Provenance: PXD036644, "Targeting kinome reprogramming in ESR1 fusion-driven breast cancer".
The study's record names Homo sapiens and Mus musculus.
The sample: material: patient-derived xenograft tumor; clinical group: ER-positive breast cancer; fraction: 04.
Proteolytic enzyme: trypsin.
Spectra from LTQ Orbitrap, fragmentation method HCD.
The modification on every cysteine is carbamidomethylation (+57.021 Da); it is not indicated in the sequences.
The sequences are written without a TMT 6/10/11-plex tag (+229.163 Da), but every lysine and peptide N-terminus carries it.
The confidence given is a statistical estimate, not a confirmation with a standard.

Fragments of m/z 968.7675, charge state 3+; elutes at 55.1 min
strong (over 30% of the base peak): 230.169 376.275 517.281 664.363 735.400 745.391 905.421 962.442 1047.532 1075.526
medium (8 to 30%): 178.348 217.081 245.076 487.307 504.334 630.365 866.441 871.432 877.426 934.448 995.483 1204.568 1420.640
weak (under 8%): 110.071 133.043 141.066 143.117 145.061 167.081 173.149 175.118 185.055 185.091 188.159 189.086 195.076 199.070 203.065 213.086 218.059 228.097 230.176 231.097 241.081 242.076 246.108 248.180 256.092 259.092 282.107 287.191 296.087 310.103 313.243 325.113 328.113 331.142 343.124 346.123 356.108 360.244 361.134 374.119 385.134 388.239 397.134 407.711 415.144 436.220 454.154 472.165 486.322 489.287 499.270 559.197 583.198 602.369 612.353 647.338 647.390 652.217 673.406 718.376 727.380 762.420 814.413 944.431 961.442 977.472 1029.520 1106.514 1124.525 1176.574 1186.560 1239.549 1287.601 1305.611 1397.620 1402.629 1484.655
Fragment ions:
ion	m/z
y1	376.28
y2	504.33
y3	664.36
y4	735.40
y5	866.44
y6	995.48
y7	1124.53
y8	1239.55
y10	1397.62
y11	1484.66
b1	287.19
b2	388.24
b3	517.28
b4	630.37
b5	745.39
b6	905.42
b7	962.44
b8	1075.53
b9	1204.57
b10	1305.61
b11	1420.64
y2-H2O	486.32
y2-NH3	487.31
y3-NH3	647.34
y4-NH3	718.38
y6-H2O	977.47
y7-H2O	1106.51
b3-H2O	499.27
b4-H2O	612.35
b5-H2O	727.38
b7-H2O	944.43
b9-H2O	1186.56
b10-H2O	1287.60
b11-H2O	1402.63
a2	360.24
a3	489.29
a4	602.37
a6	877.43
a7	934.45
a8	1047.53
a9	1176.57
internal-SG	145.06
internal-DS-H2O	185.06
internal-TD-CO	189.09
internal-TD-H2O	199.07
internal-DS	203.07
internal-TE-H2O	213.09
internal-TD	217.08
internal-CG	218.06
internal-SGT-H2O	228.10
internal-TE	231.10
internal-EE-H2O	241.08
internal-DE	245.08
internal-SGT	246.11
internal-EE	259.09
internal-ETD-H2O	328.11
internal-CGI	331.14
internal-ETD	346.12
internal-DEE-H2O	356.11
internal-TDSG	361.13
internal-DEE	374.12
C(cam) immonium	133.04
intact tag	230.17
Candidate: GTELDCGIETDSGTDEEMACQK
Reliability: 99%
Also possible: none
Formula: C110[13C]8H192N28[15N]2O48S3; Theoretical neutral mass: 2903.2876 Da; Precursor mass error: -2.4 ppm; Intensity explained: 85%; Protein match: Caspase-3 (Casp3, P70677); Species: Mus musculus; Precursor neutral mass: 2903.281 Da